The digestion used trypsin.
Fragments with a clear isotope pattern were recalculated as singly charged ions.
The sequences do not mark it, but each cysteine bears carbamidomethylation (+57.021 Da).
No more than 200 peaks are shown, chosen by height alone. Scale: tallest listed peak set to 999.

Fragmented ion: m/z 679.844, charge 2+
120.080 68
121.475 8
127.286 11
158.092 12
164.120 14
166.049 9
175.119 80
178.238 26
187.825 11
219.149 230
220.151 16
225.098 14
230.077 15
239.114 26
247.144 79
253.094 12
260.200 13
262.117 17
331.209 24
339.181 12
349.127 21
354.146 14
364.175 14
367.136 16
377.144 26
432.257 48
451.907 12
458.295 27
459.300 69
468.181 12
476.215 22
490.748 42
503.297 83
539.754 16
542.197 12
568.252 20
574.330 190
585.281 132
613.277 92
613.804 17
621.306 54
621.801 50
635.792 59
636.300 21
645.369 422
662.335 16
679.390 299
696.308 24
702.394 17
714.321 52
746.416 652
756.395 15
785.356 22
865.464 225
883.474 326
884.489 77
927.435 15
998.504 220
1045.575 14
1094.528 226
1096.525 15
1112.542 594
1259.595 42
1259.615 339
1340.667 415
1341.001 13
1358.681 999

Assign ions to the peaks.
175.12 -> y(1) +R | 331.21 -> y(3) +GV | 432.26 -> y(4) +T | 503.30 -> y(5) +A | 574.33 -> y(6) +A | 645.37 -> y(7) +A | 746.42 -> y(8) +T | 883.47 -> y(9) +H | 998.50 -> y(10) +D | 1112.54 -> y(11) +N | 1259.62 -> y(12) +F | 247.14 -> b(2) +VF | 476.22 -> b(4) +ND | 613.28 -> b(5) +H | 714.32 -> b(6) +T | 785.36 -> b(7) +A | 927.44 -> b(9) +AA | 158.09 -> y(1)-NH3 | 865.46 -> y(9)-H2O | 490.75 -> y(10)-H2O++ | 1094.53 -> y(11)-H2O | 621.31 -> y(12)-H2O++ | 696.31 -> b(6)-H2O | 219.15 -> a(2) | 585.28 -> a(5) | 1358.68 -> p | 225.10 -> internal DH-CO | 230.08 -> internal ND | 239.11 -> internal HT | 253.09 -> internal DH | 262.12 -> internal FN | 367.14 -> internal NDH | 377.14 -> internal FND | 468.18 -> internal NDHT | 120.08 -> immonium F | 220.15 -> a(2) isotope

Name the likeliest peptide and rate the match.
1. VFNDHTAAATGVR	0.99